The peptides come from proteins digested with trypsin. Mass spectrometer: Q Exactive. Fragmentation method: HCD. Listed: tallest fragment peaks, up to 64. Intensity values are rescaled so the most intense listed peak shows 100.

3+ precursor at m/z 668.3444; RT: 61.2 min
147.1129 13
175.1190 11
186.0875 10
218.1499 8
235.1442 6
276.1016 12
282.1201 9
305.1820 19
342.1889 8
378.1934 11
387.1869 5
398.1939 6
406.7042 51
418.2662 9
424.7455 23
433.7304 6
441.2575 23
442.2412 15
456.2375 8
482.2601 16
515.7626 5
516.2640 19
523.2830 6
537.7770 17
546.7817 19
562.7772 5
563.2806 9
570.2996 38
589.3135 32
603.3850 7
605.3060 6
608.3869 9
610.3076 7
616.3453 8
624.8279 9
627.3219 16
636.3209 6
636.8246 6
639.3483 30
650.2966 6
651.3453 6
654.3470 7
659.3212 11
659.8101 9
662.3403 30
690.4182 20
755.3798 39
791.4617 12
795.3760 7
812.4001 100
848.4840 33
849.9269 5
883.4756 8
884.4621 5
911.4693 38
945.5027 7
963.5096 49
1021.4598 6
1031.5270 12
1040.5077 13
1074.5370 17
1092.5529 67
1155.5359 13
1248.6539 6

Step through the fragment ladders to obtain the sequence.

The precursor sits at m/z 668.3444 with charge 3+, so the neutral mass is 2002.011 Da.

Reading the y ions from the C-terminus, with water plus a proton (19.018) as the start:
y1 147.1129: +128.0951 = K
y2 218.1499: +71.0370 = A
y3 305.1820: +87.0321 = S
y4 418.2662: +113.0842 = L/I
y5 603.3850: +185.1188 = K(+57.02)
y6 690.4182: +87.0332 = S
y7 791.4617: +101.0435 = T
y8 848.4840: +57.0223 = G
y9 963.5096: +115.0256 = D
y10 1092.5529: +129.0433 = E
y(n) 1248.6539: +156.1010 = possibly R, or G + V
From the last y ion to the intact peptide (MH+): 754.36 = a gap (residues unknown)

b-ion ladder, read starting at the N-terminus, from a single proton (1.007):
b(n) 342.1889: +341.1816 = a gap (residues unknown)
b(n) 441.2575: +99.0686 = V
b(n) 570.2996: +129.0421 = E
b(n) 627.3219: +57.0223 = G
b(n) 755.3798: +128.0579 = Q
b(n) 812.4001: +57.0203 = G
b(n) 911.4693: +99.0692 = V
b(n) 1040.5077: +129.0384 = E
b(n) 1155.5359: +115.0282 = D

What the steps support is (341.1816 Da)VEGQGVEDGTSK[Carbamidomethyl]LSAK; they leave the rest open. Each L may be isoleucine.

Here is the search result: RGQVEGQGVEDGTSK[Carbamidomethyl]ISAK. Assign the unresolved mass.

341.1816 = RGQ (calculated 341.181)
Total: 2002.008 Da calculated, 2002.011 Da from the precursor.

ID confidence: 0.90
Identified fragments:
y1	147.1129
int GQ	186.0875
y2	218.1499
y3	305.1820
b3	342.1889
b7(2+)	378.1934
b8-17(2+)	398.1939
b8(2+)	406.7042
y4	418.2662
y8(2+)	424.7455
b4	441.2575
b9(2+)	456.2375
y9(2+)	482.2601
y10-18(2+)	537.7770
y10(2+)	546.7817
b5	570.2996
y5	603.3850
y12(2+)	624.8279
b6	627.3219
precursor-18(3+)	662.3403
y6	690.4182
b7	755.3798
y7	791.4617
b8-17	795.3760
b8	812.4001
y8	848.4840
b16(2+)	849.9269
a9	883.4756
b9	911.4693
y9-18	945.5027
y9	963.5096
b10	1040.5077
y10-18	1074.5370
y10	1092.5529
b11	1155.5359
y12	1248.6539